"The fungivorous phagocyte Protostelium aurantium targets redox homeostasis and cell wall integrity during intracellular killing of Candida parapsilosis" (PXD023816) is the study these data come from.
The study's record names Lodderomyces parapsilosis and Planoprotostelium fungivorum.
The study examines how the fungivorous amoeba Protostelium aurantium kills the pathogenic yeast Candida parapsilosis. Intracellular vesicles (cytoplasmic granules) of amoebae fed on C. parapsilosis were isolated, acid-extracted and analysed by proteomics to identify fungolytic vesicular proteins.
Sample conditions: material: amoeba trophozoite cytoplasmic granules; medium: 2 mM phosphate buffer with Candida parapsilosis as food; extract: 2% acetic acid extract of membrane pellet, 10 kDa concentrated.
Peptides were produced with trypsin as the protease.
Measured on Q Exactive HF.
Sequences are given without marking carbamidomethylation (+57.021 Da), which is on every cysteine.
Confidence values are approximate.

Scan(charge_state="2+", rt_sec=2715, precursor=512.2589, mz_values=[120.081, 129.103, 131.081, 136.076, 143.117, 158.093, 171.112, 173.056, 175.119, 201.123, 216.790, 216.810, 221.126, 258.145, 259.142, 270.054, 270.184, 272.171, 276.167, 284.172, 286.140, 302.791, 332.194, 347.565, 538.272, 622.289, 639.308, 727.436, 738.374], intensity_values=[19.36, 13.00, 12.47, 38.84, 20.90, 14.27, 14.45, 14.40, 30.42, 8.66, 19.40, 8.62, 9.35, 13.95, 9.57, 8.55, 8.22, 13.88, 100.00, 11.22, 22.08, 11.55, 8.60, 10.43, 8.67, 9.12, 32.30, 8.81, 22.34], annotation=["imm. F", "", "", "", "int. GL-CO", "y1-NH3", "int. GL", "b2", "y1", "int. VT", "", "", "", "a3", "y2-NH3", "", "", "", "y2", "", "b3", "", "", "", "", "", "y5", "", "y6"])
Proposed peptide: DGLVTFDTR 99%
Mass error: -0.0 ppm; Residues whose order the peaks leave open: D1-G2, T5-D7